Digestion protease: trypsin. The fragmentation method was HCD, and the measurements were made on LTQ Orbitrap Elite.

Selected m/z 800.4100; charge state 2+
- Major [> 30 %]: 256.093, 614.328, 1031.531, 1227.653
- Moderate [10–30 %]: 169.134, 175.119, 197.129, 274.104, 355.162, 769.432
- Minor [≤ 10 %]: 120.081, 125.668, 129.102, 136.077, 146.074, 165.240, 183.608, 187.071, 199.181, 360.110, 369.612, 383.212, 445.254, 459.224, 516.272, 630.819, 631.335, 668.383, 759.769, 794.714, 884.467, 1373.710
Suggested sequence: DASVPVFDTTAIHAR - 99%
Chemical formula: C70H110N20O23 | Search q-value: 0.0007
Marked peaks: y11 = 1227.653, y11++ = 614.328, b3-H2O = 256.093, y9 = 1031.531, b3 = 274.104, y7 = 769.432, b4-H2O = 355.162, int. VP = 197.129, int. VP-CO = 169.134, y1 = 175.119, y8 = 884.467, F immonium = 120.081, b2 = 187.071, y6 = 668.383, int. PVFD = 459.224, y9++ = 516.272, y3 = 383.212